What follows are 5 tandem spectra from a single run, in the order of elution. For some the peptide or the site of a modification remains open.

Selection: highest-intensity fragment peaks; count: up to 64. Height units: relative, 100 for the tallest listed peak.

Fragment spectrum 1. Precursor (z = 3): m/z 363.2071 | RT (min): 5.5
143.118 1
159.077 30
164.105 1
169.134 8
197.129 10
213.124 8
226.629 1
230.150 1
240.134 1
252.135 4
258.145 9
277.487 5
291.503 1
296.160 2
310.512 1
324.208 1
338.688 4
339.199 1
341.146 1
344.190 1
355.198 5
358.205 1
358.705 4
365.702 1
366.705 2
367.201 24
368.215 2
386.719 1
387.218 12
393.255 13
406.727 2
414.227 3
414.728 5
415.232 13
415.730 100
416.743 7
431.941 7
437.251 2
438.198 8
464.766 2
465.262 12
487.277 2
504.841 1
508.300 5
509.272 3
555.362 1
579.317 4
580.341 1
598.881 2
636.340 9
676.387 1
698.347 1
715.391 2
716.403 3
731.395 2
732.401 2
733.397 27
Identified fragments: -
Possible sequences: no reliable match
Measured neutral mass: 1086.599 Da

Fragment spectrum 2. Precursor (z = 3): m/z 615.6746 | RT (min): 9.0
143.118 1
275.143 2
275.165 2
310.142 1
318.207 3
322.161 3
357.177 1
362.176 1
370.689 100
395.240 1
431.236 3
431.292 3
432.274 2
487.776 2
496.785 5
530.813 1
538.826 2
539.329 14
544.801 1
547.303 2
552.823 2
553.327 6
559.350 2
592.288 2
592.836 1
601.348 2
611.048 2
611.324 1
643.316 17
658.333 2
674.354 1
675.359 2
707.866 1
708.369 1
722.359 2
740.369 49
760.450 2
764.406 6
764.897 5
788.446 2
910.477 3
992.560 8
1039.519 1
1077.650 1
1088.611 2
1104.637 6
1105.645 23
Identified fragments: -
Possible sequences: unknown
Measured neutral mass: 1844.002 Da

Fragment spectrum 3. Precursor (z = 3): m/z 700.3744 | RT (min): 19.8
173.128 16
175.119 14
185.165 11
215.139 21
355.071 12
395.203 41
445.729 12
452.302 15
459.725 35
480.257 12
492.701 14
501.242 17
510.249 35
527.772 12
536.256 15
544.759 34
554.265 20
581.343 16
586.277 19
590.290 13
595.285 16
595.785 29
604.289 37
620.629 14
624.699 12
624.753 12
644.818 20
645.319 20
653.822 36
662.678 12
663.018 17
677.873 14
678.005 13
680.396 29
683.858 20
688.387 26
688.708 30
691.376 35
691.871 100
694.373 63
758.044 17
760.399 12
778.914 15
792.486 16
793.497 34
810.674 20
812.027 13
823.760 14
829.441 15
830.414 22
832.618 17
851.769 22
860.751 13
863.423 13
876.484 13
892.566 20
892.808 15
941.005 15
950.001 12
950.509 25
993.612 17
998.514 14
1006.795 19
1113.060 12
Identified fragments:
a2: 173.128
b8²⁺: 395.203
y4: 452.302
b9²⁺: 459.725
b10-H2O²⁺: 501.242
b10²⁺: 510.249
b11-H2O²⁺: 544.759
y5: 581.343
b12-H2O²⁺: 595.285
b12²⁺: 604.289
b13-H2O²⁺: 644.818
b13-H2O²⁺ M+1: 645.319
b13²⁺: 653.822
p-H2O³⁺: 694.373
y7: 793.497
y8: 892.566
y18-H2O²⁺: 941.005
y18²⁺: 950.001
y18²⁺ M+1: 950.509
y9: 993.612
Possible sequences:
- LSGGHSLHETSTVLVETVTK[Label:2H(4)] (likely)
Measured neutral mass: 2098.101 Da

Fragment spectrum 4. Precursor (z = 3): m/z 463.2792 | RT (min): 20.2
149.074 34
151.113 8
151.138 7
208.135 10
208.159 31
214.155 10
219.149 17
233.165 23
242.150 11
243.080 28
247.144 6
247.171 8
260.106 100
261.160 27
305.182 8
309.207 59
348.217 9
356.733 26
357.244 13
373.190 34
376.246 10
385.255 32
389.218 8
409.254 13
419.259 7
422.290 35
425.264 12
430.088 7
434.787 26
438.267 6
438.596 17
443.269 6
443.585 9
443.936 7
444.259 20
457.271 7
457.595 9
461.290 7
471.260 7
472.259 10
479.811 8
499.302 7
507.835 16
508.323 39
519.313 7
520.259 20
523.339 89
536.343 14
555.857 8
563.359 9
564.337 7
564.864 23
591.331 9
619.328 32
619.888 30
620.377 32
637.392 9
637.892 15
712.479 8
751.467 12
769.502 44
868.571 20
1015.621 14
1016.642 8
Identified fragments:
y1: 151.138
y2: 208.159
y3: 309.207
internal MQI: 373.190
internal QIF: 389.218
y4: 422.290
y11³⁺: 425.264
p-H2O³⁺: 457.271
internal MQIF: 520.259
y5: 523.339
y10-NH3²⁺: 563.359
y11²⁺: 637.392
Possible sequences:
- GGMQIFVK[Label:2H(4)]TLTGK[Label:2H(4)] (confident)
Calculated mass: 1386.8145 Da
Measured neutral mass: 1386.816 Da

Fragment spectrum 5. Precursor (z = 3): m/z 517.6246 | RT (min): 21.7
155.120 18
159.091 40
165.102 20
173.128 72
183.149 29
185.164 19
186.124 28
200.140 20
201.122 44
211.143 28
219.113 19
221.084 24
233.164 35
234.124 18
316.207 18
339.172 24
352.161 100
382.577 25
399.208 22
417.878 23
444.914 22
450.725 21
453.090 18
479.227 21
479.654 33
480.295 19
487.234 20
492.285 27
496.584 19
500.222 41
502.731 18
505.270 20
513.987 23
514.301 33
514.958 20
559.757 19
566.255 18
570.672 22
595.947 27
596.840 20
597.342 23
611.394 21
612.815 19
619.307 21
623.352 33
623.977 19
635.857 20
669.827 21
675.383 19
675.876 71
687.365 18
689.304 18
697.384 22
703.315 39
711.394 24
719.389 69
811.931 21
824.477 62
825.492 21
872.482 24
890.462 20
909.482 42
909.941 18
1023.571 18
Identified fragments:
a2: 173.128
b2: 201.122
y10²⁺: 596.840
y10²⁺ M+1: 597.342
y12²⁺: 675.876
y13²⁺: 719.389
y7: 909.482
Possible sequences:
- LSSAGLIYLHFGHK[Label:13C(6)15N(2)] (unlikely)
Measured neutral mass: 1549.852 Da

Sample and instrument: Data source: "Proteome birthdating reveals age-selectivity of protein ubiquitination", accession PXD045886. Sample: Homo sapiens. Peptides were produced with trypsin as the protease. MS2 spectra: HCD, acquired on Orbitrap Fusion Lumos.